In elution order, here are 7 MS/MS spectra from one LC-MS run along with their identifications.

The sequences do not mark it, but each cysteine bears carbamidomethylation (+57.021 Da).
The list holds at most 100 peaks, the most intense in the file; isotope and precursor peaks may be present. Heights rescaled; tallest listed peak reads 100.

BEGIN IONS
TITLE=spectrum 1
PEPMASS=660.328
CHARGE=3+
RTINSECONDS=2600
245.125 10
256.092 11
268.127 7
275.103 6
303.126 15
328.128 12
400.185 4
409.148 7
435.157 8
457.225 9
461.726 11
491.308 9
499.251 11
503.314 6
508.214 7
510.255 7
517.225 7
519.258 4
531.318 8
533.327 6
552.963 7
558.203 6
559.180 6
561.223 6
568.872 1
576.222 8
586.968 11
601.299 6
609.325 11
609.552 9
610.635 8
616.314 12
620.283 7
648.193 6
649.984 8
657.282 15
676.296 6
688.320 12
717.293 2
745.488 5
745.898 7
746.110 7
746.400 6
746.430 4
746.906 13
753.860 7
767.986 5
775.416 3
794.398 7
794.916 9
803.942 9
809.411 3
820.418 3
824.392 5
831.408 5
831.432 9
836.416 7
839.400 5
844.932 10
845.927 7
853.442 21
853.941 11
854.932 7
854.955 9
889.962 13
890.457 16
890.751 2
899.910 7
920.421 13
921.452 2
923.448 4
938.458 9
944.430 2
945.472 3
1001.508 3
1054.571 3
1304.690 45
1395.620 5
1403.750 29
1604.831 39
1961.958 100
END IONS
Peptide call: DSATNSVSEPFVKDQINK 90%
Elemental formula: C84H135N23O32 | Backbone bonds with an ion: 6 of 17 | Residues whose order the peaks leave open: D1-A3, E9-K18
Peak annotations:
256.092 → b3-H2O
576.222 → b6
609.325 → y10++
657.282 → b7-H2O
745.898 → y13++
746.400 → y13++ iso1
794.398 → y14-NH3++
844.932 → y15-NH3++
853.442 → y15++
853.941 → y15++ iso1
1304.690 → y11
1403.750 → y12
1604.831 → y14

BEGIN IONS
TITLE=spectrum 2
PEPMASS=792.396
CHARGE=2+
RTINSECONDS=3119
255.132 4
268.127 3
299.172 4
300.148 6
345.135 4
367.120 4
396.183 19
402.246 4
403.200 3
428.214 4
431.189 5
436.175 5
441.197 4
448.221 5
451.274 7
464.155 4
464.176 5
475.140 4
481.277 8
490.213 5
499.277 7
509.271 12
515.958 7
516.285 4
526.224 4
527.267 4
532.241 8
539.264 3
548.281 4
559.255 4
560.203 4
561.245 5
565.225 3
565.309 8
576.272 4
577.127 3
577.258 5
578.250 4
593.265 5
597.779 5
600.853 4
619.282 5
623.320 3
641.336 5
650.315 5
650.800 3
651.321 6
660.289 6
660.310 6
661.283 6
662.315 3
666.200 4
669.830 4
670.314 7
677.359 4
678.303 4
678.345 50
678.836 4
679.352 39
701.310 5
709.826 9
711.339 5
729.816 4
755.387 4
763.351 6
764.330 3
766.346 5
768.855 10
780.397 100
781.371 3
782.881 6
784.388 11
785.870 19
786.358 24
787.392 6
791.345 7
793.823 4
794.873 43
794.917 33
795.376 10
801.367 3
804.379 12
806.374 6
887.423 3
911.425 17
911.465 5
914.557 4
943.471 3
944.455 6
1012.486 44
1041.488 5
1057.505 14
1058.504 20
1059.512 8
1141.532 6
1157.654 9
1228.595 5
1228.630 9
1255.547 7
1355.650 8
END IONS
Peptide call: EVGAGLNYTYNNLR 90%
Elemental formula: C69H106N20O23 | Backbone bonds with an ion: 6 of 13 | Residues whose order the peaks leave open: E1-V2, G3-L6, T9-Y10, N12-R14
Peak annotations:
268.127 → b3-H2O
299.172 → int GAGL
396.183 → b5-H2O
402.246 → y3
448.221 → int GLNY
509.271 → b6-H2O
516.285 → y4
623.320 → b7-H2O
641.336 → b7
662.315 → y5-NH3
669.830 → y12-NH3++
678.345 → y12++
780.397 → y6
804.379 → b8
887.423 → b9-H2O
943.471 → y7
1057.505 → y8
1355.650 → y12

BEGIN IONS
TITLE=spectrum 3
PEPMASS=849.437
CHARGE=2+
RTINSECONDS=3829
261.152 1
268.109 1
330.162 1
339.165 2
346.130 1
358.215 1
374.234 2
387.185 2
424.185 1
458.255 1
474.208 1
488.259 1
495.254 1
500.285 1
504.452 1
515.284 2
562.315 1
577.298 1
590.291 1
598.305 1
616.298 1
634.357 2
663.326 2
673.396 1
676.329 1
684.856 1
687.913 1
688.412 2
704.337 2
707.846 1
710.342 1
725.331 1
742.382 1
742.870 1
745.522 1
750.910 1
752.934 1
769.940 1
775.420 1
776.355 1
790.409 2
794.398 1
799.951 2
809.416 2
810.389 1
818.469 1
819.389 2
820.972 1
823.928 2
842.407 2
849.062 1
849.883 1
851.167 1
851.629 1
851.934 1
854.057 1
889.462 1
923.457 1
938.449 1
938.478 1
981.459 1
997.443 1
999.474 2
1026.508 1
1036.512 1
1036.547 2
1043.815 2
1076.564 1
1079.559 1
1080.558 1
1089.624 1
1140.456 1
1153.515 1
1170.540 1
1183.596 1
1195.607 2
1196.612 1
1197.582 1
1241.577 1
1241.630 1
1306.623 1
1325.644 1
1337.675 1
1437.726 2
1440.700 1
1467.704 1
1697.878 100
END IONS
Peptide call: TLDKGFFESGIELNK 90%
Elemental formula: C77H120N18O25 | Backbone bonds with an ion: 11 of 14 | Residues whose order the peaks leave open: T1-L2, G10-I11, N14-K15
Peak annotations:
261.152 → y2
330.162 → b3
374.234 → y3
458.255 → b4
515.284 → b5
598.305 → b11++
673.396 → y6
684.856 → y12++
742.382 → y13++
790.409 → y14-NH3++
809.416 → b7
889.462 → y8
938.478 → b8
1036.547 → y9
1183.596 → y10
1195.607 → b11
1196.612 → b11 iso1
1306.623 → b12-H2O
1437.726 → b13
1697.878 → precursor

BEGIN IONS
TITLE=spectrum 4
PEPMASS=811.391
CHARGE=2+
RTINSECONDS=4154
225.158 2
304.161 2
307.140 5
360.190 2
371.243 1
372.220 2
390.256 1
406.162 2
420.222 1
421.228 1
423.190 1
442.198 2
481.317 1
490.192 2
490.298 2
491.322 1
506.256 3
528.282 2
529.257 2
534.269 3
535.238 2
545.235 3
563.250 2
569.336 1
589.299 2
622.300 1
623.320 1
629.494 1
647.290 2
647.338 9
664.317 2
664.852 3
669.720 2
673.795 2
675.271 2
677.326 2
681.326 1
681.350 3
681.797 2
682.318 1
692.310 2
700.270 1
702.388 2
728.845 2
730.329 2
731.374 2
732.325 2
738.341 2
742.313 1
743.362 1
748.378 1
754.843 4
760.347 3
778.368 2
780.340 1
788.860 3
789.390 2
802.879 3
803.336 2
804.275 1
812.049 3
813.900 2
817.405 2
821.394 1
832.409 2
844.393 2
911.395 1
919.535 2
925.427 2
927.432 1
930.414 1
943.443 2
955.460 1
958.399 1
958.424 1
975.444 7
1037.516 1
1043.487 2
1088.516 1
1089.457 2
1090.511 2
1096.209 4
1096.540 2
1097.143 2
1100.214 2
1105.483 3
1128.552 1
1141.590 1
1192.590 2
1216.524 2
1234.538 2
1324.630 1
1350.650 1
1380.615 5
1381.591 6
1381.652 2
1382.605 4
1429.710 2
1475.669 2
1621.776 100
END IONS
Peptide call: IKFEEMYFNLCK 99%
Elemental formula: C75H112N16O20S2 | Backbone bonds with an ion: 9 of 11 | Residues whose order the peaks leave open: F3-E5
Peak annotations:
225.158 → b2-NH3
307.140 → y2
371.243 → b3-H2O
406.162 → int FEE
420.222 → y3
534.269 → y4
647.338 → b5
664.317 → y5-NH3
681.350 → y5
681.797 → y10-H2O++
738.341 → b11++
754.843 → y11++
778.368 → b6
802.879 → precursor-NH3++
844.393 → y6
958.424 → y7-NH3
975.444 → y7
1088.516 → b8
1216.524 → y9-NH3
1380.615 → y10
1475.669 → b11
1621.776 → precursor

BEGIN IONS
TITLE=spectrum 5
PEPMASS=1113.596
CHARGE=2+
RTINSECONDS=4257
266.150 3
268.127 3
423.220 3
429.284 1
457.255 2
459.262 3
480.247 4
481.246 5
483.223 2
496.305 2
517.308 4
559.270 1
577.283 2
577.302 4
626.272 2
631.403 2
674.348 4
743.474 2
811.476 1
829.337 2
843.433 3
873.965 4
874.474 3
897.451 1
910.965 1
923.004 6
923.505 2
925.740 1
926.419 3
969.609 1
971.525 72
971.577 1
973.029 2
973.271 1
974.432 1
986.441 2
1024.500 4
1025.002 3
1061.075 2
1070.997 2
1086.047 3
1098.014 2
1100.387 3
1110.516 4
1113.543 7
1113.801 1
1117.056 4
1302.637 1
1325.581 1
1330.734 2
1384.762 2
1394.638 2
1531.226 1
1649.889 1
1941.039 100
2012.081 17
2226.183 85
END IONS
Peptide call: DVAPPPPPAGPTQEELLTQIR 90%
Elemental formula: C99H160N26O32 | Backbone bonds with an ion: 8 of 20 | Residues whose order the peaks leave open: D1-V2, P8-A9, G10-E15, T18-R21
Peak annotations:
266.150 → int APP
268.127 → b3-H2O
480.247 → b5
517.308 → y4
577.302 → b6
674.348 → b7
743.474 → y6
873.965 → y16++
874.474 → y16++ iso1
1384.762 → y12
1649.889 → y15
1941.039 → y18
2012.081 → y19
2226.183 → precursor

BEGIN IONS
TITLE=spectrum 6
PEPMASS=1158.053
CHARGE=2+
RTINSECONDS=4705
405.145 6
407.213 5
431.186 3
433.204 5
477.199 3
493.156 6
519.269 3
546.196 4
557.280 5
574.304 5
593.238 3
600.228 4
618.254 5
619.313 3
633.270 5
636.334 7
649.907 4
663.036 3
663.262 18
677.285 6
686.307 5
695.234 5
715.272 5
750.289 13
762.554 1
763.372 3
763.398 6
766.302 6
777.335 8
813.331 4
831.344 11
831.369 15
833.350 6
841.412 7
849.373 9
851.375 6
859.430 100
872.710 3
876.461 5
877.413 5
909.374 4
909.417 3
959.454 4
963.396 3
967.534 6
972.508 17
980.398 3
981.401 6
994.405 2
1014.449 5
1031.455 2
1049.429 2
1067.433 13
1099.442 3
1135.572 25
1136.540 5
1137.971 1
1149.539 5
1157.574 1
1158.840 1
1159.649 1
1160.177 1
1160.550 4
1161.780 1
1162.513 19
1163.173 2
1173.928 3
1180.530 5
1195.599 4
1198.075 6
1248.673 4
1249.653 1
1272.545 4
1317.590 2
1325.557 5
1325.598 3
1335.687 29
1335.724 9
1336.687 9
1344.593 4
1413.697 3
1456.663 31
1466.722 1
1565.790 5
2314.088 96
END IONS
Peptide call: ADFDDVSVMSLYLPSGTNIDR 90%
Elemental formula: C100H155N25O36S | Backbone bonds with an ion: 9 of 20 | Residues whose order the peaks leave open: A1-D5, P14-R21
Peak annotations:
477.199 → int FDDV
493.156 → int DFDD
663.262 → b6
750.289 → b7
831.344 → b8-H2O
841.412 → y8-H2O
849.373 → b8
859.430 → y8
876.461 → y16++
972.508 → y9
980.398 → b9
1049.429 → b10-H2O
1067.433 → b10
1135.572 → y10
1149.539 → precursor-NH3++
1162.513 → b11-H2O
1180.530 → b11
1248.673 → y11
1325.557 → b12-H2O
1335.687 → y12
1336.687 → y12 iso1
1456.663 → b13
1466.722 → y13
1565.790 → y14

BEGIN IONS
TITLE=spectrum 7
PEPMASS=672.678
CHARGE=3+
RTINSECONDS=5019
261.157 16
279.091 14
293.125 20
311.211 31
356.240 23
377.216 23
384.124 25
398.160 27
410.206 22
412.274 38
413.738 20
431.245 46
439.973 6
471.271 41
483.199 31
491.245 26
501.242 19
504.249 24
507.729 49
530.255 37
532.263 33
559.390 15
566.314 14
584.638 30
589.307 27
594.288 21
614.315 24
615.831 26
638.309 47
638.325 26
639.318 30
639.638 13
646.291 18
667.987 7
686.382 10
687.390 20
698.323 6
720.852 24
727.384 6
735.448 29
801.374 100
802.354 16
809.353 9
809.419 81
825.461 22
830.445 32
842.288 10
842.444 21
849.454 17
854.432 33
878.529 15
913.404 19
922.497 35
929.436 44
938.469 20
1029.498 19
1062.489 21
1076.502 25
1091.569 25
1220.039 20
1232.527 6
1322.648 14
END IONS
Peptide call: ITWEPSILFQYFDQTK 90%
Elemental formula: C97H138N20O27 | Backbone bonds with an ion: 6 of 15 | Residues whose order the peaks leave open: I1-E4, P5-L8, D13-K16
Peak annotations:
491.245 → y4
530.255 → b4
638.309 → y5
639.318 → y5 iso1
686.382 → int PSILFQ
801.374 → y6
809.419 → b7-H2O
922.497 → b8-H2O
929.436 → y7
1076.502 → y8

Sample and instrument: Sample organism: Flavobacterium johnsoniae. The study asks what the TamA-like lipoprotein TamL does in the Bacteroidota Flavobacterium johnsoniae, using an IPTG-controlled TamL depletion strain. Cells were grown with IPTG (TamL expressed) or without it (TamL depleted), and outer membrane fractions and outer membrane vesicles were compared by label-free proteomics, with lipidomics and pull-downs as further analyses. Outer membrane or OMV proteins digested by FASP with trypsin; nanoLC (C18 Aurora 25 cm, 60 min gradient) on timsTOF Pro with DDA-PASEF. Recorded for this sample: medium: CYE medium. Digestion enzyme: trypsin. Run on timsTOF Pro.